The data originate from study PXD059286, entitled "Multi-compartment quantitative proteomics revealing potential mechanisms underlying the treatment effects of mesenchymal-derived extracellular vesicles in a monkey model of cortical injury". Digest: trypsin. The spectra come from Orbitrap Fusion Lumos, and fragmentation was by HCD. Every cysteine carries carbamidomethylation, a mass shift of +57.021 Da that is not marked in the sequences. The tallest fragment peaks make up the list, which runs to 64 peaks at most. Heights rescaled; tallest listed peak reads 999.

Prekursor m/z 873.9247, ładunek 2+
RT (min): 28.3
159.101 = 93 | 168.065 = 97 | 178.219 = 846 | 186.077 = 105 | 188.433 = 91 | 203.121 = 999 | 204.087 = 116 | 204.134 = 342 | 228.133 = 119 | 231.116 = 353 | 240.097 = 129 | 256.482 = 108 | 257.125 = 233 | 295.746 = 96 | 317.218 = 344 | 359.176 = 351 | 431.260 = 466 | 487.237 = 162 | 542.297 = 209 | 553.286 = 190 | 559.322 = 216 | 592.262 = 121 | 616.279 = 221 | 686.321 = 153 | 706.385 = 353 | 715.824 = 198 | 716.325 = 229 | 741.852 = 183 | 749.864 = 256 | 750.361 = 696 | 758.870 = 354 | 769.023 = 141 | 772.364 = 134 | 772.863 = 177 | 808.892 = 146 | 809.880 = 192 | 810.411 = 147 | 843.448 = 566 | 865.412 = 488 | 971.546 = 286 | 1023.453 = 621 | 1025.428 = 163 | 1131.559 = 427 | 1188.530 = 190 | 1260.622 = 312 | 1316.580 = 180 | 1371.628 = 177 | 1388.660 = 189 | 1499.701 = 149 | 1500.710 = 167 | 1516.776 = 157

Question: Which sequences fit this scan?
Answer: MVQQECKHFQNLGK 99%

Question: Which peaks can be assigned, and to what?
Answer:
203.12	a2
204.13	y2
228.13	int VQ
231.12	b2
257.13	int QQ
317.22	y3
359.18	b3
431.26	y4
487.24	b4
542.30	y5-NH3
559.32	y5
616.28	b5
686.32	y11-NH3 2+
706.39	y6
715.82	b11 2+
716.33	b11 2+ M+1
749.86	y12-H2O 2+
750.36	y12-NH3 2+
758.87	y12 2+
772.36	b12 2+
772.86	b12 2+ M+1
843.45	y7
865.41	precursor-NH3 2+
971.55	y8
1023.45	b8-H2O
1131.56	y9
1188.53	b9
1260.62	y10
1316.58	b10
1371.63	y11-NH3
1388.66	y11
1499.70	y12-NH3
1500.71	y12-NH3 M+1

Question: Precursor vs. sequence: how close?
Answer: Referenced to the computed m/z of 873.9243, the error is +0.4 ppm.

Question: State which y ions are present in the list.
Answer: y2, y3, y4, y5, y6, y7, y8, y9, y10, y11 and y12.

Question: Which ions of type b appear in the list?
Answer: b2, b3, b4, b5, b9, b10, b11 and b12.